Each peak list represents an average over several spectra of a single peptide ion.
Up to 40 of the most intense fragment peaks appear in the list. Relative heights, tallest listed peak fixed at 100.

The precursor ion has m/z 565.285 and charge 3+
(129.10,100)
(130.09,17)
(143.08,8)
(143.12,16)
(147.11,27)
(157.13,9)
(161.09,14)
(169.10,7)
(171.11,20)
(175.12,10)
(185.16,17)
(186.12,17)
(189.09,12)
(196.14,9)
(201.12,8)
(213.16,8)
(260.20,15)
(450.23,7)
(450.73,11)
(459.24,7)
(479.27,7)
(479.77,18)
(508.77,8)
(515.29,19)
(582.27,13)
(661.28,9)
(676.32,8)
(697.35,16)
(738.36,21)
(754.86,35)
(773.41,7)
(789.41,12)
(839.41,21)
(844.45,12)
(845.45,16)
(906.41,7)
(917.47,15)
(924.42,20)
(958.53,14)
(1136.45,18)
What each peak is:
147.11 → y1+ +K
260.20 → y2+ +L
697.35 → y12++
754.86 → y13++ +N[+0.9840]
186.12 → b2+ +GK
661.28 → b12++
129.10 → y1-H2O+
130.09 → y1-NH3+
169.10 → b2-NH3+
First choice: GKN[+0.9840]LGRGYDDEDILK
Confidence: strong, 90%
Share of listed intensity explained: 38%
Cleavages seen: 5 of 14
Source protein: Outer membrane porin C (ompC, P06996)
Protein positions: 303-317
Taxon: Escherichia coli
Residues the ladder does not order: G1-K2, L4-D12

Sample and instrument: Derived from Escherichia coli. The fragmentation method was HCD.